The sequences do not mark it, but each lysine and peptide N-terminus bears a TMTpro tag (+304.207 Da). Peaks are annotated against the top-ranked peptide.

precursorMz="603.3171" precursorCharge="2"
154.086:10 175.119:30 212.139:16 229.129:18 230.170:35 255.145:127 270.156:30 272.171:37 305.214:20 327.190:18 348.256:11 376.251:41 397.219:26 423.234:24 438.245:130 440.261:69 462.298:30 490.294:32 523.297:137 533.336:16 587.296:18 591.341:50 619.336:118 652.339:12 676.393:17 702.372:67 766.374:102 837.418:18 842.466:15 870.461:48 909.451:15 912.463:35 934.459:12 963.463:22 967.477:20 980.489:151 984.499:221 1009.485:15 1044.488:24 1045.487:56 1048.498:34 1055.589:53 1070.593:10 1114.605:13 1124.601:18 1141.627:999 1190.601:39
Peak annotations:
* 175.119 = y1
* 255.145 = y2-17
* 272.171 = y2
* 305.214 = tag ion
* 348.256 = a1
* 376.251 = b1
* 423.234 = y4-17
* 440.261 = y4
* 462.298 = a2
* 490.294 = b2
* 523.297 = y5-64
* 587.296 = y5
* 591.341 = a3
* 619.336 = b3
* 652.339 = y6-64
* 702.372 = b4-64
* 766.374 = b4
* 870.461 = b6-64
* 934.459 = b6
Assignment: ANEM[Oxidation]PAPR (99%)
Calculated monoisotopic mass: 1204.6195 Da
Share of listed intensity explained: 32%
Cleavages seen: 6 of 7
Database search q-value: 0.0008
Protein match: Sulfotransferase 1C2 (Sult1c2, Q9D939)
Residues whose order the peaks leave open: P5-A6

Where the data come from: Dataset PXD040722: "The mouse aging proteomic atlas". Derived from Mus musculus. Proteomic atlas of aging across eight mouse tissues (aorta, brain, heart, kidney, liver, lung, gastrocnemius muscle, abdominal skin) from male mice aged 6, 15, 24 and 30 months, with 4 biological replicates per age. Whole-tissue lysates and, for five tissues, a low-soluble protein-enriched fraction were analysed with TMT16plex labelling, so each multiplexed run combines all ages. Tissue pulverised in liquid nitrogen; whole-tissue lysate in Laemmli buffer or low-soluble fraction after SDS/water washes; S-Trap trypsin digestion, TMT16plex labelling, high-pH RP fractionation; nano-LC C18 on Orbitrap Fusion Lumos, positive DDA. Experimental condition: strain: C57BL/6J; genotype: wild type; mixed in run: ages 6, 15, 24 and 30 months. The proteins had been digested by trypsin. Instrument for these spectra: Orbitrap Fusion Lumos.